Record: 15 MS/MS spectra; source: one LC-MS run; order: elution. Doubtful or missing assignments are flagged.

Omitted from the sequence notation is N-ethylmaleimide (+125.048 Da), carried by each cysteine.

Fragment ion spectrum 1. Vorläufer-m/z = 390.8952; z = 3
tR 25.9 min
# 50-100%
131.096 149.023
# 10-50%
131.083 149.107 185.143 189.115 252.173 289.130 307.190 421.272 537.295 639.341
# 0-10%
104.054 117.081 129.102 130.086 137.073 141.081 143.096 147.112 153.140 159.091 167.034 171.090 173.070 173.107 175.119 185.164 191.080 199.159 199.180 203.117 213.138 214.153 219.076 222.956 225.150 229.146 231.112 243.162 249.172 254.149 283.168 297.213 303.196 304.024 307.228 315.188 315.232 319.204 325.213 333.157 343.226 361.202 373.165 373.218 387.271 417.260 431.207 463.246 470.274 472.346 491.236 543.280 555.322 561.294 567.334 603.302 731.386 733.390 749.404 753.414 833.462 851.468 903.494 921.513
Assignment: ILAAAGIAEDVK
Confidence: unlikely, 25%
Also possible: something unlisted - likely, 75%
Annotation:
mz,ion
129.102,y1-H2O
130.086,y1-NH3
147.112,y1
199.180,a2
361.202,y3
543.280,y5-H2O
561.294,y5
731.386,y7

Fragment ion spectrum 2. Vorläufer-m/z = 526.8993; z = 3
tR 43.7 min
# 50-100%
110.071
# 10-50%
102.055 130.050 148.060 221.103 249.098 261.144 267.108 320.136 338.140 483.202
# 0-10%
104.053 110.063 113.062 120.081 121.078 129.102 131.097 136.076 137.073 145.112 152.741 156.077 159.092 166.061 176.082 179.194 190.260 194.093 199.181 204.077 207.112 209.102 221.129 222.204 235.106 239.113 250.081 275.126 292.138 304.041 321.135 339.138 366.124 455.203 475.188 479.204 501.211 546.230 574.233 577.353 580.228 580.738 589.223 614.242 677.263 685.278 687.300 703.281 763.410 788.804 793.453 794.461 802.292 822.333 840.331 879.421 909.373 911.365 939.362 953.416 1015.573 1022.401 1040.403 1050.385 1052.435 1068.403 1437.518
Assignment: AYMAHCHLLEHE
Confidence: probable, 95%
Annotation:
mz,ion
102.055,imm. E
104.053,imm. M
110.071,imm. H
130.050,y1-H2O
136.076,imm. Y
148.060,y1
207.112,a2
209.102,int AH
235.106,b2
267.108,y2-H2O
479.204,int CHL
574.233,b5
802.292,b6
939.362,b7
1052.435,b8

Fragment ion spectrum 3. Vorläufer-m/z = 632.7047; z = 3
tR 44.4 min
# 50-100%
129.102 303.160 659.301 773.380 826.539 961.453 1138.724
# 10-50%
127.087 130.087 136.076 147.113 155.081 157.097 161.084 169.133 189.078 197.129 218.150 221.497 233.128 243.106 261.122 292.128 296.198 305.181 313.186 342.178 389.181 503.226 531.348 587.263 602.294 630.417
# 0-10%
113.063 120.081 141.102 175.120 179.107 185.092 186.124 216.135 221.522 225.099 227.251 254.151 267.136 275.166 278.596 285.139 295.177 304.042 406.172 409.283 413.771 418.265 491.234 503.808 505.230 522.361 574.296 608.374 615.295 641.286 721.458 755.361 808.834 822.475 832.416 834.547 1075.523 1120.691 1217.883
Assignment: VGPYQNVPSKPVVILSAK
Confidence: confident, 99%
Annotation:
mz,ion
129.102,a2
130.087,y1-NH3
136.076,imm. Y
147.113,y1
157.097,b2
218.150,y2
254.151,b3
295.177,int PSK-H2O
296.198,int PVV
305.181,y3
313.186,int PSK
342.178,int QNV
389.181,int PYQ
406.172,int YQN
409.283,int PVVI
413.771,y8++
418.265,y4
503.226,int PYQN
522.361,int PVVIL
531.348,y5
602.294,int PYQNV
608.374,int PSKPVV
630.417,y6
826.539,y8
1120.691,y11-H2O
1138.724,y11

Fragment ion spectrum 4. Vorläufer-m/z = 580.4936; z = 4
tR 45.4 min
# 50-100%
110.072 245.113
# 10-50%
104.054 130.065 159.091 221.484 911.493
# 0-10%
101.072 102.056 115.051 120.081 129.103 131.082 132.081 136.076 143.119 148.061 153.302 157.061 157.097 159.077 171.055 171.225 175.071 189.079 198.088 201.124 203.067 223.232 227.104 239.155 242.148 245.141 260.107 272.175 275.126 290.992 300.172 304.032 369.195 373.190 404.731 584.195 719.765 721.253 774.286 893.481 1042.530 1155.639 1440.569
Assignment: SDEDHHHGDFNM[+15.9949]HLWLSPE
Confidence: likely, 80%
Also possible: something unlisted - unlikely, 20%
Annotation:
mz,ion
102.056,imm. E
104.054,imm. M
110.072,imm. H
120.081,imm. F
148.061,y1
159.091,imm. W
175.071,a2
201.124,int LS
203.067,b2
227.104,y2-H2O
245.113,y2
272.175,int LW-CO
275.126,int HH
300.172,int LW
584.195,b5
719.765,b12++
721.253,b6

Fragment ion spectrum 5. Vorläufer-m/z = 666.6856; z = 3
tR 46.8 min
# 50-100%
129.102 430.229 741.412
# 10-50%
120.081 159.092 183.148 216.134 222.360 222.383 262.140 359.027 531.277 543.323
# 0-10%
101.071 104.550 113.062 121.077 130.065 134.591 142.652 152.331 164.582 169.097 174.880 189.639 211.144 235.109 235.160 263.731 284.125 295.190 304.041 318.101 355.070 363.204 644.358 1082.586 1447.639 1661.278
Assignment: FSKPAAWQNNLPLTPADK
Confidence: probable, 90%
Annotation:
mz,ion
101.071,imm. Q
120.081,imm. F
129.102,y1-H2O
159.092,imm. W
169.097,int PA
183.148,int LP-CO
211.144,int LP
216.134,int SK
235.109,b2
262.140,y2
284.125,int PAD
363.204,b3
430.229,y4
531.277,y5
644.358,y6
741.412,y7
1082.586,y10

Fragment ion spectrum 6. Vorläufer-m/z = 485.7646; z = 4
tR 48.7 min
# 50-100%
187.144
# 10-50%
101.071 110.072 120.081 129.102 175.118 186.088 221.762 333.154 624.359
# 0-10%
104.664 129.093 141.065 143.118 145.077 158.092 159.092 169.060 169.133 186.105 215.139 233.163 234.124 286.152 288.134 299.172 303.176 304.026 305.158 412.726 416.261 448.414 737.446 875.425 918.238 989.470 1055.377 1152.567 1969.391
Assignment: TLANFLKDDANIHAIQR
Confidence: probable, 90%
Annotation:
mz,ion
101.071,imm. Q
110.072,imm. H
120.081,imm. F
158.092,y1-NH3
175.118,y1
186.088,int AN
187.144,a2
215.139,b2
286.152,y2-NH3
299.172,int LAN
303.176,y2
333.154,int ANF
416.261,y3
624.359,y5
737.446,y6
1152.567,y10

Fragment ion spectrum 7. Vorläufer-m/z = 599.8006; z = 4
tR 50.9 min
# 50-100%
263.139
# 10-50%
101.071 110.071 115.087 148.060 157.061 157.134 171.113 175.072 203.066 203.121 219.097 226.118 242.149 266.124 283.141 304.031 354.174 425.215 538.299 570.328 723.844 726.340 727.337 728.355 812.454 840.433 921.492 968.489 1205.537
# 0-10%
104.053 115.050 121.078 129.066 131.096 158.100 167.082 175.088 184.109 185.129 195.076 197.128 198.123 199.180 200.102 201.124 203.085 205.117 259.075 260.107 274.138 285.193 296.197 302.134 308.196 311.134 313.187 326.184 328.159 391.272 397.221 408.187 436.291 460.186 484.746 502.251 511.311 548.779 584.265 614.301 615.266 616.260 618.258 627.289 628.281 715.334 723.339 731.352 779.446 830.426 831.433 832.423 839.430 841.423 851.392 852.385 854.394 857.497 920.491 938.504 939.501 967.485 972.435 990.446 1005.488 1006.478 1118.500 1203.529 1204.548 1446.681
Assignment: SDVPQGAAILGAISGAHHVHQMAE
Confidence: probable, 90%
Annotation:
mz,ion
101.071,imm. Q
104.053,imm. M
110.071,imm. H
148.060,y1
175.072,a2
200.102,int GAA
203.066,b2
219.097,y2
242.149,int LGA
266.124,int GAH
274.138,a3
283.141,int PQG
302.134,b3
313.187,int GAAI
328.159,int QGAA
354.174,int PQGA
425.215,int PQGAA
460.186,y4-H2O
502.251,int HVHQ
538.299,int PQGAAI
584.265,b6
726.340,b8
839.430,b9
851.392,y7
1203.529,y11

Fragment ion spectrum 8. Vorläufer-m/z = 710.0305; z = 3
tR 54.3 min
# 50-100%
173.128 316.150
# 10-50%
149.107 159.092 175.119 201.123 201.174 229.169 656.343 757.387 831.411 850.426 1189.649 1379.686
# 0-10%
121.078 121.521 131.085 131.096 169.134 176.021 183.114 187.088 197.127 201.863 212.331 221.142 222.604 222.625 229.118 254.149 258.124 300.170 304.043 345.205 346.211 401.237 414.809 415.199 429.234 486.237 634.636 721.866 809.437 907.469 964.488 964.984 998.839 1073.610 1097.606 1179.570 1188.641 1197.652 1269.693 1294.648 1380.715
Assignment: SIDLWAMPVQRPYNPNAR
Confidence: probable, 90%
Annotation:
mz,ion
159.092,imm. W
169.134,int PV-CO
173.128,a2
175.119,y1
183.114,b2-H2O
197.127,int PV
201.123,b2
229.118,int ID
258.124,int WA
300.170,int LW
316.150,b3
401.237,a4
415.199,int DLW
429.234,b4
486.237,int DLWA
656.343,y11++
721.866,y12++
757.387,y13++
831.411,y7
850.426,y14++
964.488,y16++
964.984,y16++ M+1

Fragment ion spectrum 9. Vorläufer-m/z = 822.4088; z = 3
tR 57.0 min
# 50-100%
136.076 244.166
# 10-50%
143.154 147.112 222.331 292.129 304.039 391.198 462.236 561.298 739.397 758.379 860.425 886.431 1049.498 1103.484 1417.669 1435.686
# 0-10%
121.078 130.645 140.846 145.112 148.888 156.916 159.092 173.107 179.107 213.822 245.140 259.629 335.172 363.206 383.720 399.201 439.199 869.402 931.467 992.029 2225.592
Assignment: AGYVAVGQNAVGTDLYQWDNVPK
Confidence: confident, 99%
Annotation:
mz,ion
136.076,imm. Y
147.112,y1
159.092,imm. W
244.166,y2
292.129,b3
391.198,b4
399.201,int VGQN
462.236,b5
561.298,b6
758.379,y6
860.425,b9
869.402,y7-NH3
886.431,y7
931.467,b10
1049.498,y8
1417.669,y12-H2O
1435.686,y12

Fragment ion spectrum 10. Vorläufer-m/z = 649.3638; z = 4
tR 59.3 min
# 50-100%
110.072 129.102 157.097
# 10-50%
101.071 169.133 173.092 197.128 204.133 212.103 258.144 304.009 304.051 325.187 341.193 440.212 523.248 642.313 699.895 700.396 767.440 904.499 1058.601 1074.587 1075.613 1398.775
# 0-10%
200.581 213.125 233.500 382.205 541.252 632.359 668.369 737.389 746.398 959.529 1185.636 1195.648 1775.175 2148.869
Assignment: GVTPNLDTITALPVQGLHVDLVHGK
Confidence: probable, 90%
Annotation:
mz,ion
101.071,imm. Q
110.072,imm. H
129.102,a2
157.097,b2
169.133,int PV-CO
173.092,int TA
197.128,int PV
204.133,y2
212.103,int PN
258.144,b3
325.187,int PNL
341.193,y3
382.205,int PVQG
440.212,int PNLD
668.369,y6
699.895,y13++
700.396,y13++ M+1
767.440,y7
904.499,y8
1185.636,y11-NH3
1398.775,y13

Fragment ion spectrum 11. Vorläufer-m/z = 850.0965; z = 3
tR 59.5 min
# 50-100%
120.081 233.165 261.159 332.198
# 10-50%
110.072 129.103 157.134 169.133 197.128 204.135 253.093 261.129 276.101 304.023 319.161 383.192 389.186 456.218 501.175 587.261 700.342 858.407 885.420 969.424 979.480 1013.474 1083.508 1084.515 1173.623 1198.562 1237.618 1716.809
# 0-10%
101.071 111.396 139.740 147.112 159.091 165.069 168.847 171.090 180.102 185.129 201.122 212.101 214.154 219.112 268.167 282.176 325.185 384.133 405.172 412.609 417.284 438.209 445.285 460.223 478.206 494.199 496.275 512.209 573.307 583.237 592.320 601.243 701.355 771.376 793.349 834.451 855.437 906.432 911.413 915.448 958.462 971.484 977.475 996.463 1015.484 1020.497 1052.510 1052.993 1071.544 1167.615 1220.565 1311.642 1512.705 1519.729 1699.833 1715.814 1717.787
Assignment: LFAIM[+15.9949]QLPVADINAQNAIMHDGK plus a sodium ion in place of a proton (+21.982 Da), site not determined
Confidence: probable, 90%
Annotation:
mz,ion
101.071,imm. Q
110.072,imm. H
120.081,imm. F
129.103,y1-H2O
147.112,y1
157.134,int AI-CO
169.133,int PV-CO
185.129,int AI
197.128,int PV
204.135,y2
219.112,int FA
233.165,a2
253.093,int HD
261.159,b2
268.167,int PVA
276.101,int M[+15.9949]Q
319.161,y3
332.198,b3
384.133,int MHD
389.186,int IM[+15.9949]Q
405.172,int PVAD[+21.9819]
417.284,a4
438.209,y4-H2O
445.285,b4
456.218,y4
460.223,int AIM[+15.9949]Q
587.261,y5
592.320,b5
700.342,y6
771.376,y7
858.407,y16++
885.420,y8
906.432,y17-NH3++
996.463,y9-NH3
1013.474,y9
1020.497,y19-CH4SO++
1052.510,y19++
1084.515,y10
1173.623,b11-CH4SO
1198.562,y11
1237.618,b11
1311.642,y12
1715.814,y16
1716.809,y16 M+1

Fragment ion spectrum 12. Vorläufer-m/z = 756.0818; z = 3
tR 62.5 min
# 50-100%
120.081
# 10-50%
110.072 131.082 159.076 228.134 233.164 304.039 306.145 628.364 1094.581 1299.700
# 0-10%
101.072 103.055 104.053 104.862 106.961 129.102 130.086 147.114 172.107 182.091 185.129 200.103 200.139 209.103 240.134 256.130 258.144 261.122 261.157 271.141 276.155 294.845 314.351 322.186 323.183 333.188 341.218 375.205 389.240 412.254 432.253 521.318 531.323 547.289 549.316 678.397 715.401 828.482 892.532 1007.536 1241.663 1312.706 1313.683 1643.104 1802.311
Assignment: SAFINILAHPATAMISPAALEK
Confidence: probable, 90%
Annotation:
mz,ion
104.053,imm. M
110.072,imm. H
120.081,imm. F
129.102,y1-H2O
130.086,y1-NH3
131.082,a2
147.114,y1
159.076,b2
185.129,int LA
200.139,int IN-CO
209.103,int AH
228.134,int IN
240.134,int PAA
256.130,int SPA
258.144,y2-H2O
276.155,y2
306.145,b3
322.186,int LAH
341.218,int INI
375.205,int FIN
389.240,y3
412.254,int NILA
628.364,y6
715.401,y7
828.482,y8
1299.700,y13

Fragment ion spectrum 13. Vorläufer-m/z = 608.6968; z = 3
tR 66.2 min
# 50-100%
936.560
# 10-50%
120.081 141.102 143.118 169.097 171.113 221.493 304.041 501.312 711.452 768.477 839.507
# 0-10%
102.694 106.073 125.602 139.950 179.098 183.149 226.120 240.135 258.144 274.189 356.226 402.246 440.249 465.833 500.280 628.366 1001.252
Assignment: AVSLSGLFIPAGPIVQVR
Confidence: confident, 99%
Annotation:
mz,ion
120.081,imm. F
141.102,int PA-CO
143.118,a2
169.097,int PA
171.113,b2
226.120,int PAG
240.135,b3-H2O
258.144,b3
274.189,y2
356.226,y6++
402.246,y3
440.249,b5-H2O
501.312,y4
628.366,b7
711.452,y6
768.477,y7
839.507,y8
936.560,y9

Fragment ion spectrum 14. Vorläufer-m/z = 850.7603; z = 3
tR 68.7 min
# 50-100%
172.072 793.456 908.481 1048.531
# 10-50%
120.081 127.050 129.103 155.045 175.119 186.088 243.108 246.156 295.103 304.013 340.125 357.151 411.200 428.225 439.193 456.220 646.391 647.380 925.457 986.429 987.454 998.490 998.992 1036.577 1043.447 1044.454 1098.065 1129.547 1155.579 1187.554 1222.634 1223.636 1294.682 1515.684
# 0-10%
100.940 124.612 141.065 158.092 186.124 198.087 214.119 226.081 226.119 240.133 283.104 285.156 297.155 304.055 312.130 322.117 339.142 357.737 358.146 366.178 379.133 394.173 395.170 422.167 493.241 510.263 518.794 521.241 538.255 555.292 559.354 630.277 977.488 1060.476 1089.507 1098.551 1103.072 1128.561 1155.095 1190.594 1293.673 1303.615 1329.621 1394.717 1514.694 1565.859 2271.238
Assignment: GNANVVFFDGITAGEKDFSTLVAR with a sodium ion in place of a proton (+21.982 Da); the site is not settled
Confidence: probable, 90%
Annotation:
mz,ion
120.081,imm. F
155.045,b2-NH3
158.092,y1-NH3
172.072,b2
175.119,y1
186.088,int NA
186.124,int NV-CO
214.119,int NV
226.081,b3-NH3
243.108,b3
246.156,y2
285.156,int ANV
339.142,b4-H2O
340.125,b4-NH3
357.151,b4
428.225,a5
439.193,b5-NH3
456.220,b5
518.794,y9++
538.255,b6-NH3
555.292,b6
559.354,y5
646.391,y6
793.456,y7
908.481,y8
986.429,b9
987.454,b19-H2O++
998.490,y18++
1036.577,y9
1043.447,b10
1044.454,b10 M+1
1222.634,y11
1293.673,y12
1394.717,y13
1514.694,b15

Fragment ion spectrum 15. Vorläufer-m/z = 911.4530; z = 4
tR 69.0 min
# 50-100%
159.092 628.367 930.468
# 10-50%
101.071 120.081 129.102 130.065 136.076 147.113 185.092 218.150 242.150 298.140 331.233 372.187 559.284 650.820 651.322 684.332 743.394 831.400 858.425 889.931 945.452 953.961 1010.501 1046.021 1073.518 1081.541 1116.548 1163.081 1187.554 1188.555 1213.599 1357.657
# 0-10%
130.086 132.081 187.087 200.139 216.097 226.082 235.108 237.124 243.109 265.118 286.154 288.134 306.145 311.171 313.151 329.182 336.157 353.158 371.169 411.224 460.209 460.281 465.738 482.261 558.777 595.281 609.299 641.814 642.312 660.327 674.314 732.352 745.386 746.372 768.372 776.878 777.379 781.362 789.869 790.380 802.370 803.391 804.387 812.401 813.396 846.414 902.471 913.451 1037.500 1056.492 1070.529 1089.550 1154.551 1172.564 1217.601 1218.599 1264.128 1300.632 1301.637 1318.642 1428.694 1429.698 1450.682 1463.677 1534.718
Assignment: not identified

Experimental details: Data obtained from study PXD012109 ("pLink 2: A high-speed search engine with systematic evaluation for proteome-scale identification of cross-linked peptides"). Sample origin: Escherichia coli. Benchmarking study for the cross-linked peptide search engine pLink 2 using 15N metabolically labeled datasets. This run belongs to the E. coli disulfide (SS) dataset: periplasmic proteins from unlabeled and 15N-labeled E. coli cells mixed 1:1, used to evaluate identification precision of native disulfide cross-links. Sample conditions: material: periplasmic proteins; medium: M9 medium; mixed: unlabeled and 15N-labeled cells; fraction: 7. Digestion of the proteins employed trypsin. Data were collected with HCD fragmentation on Q Exactive.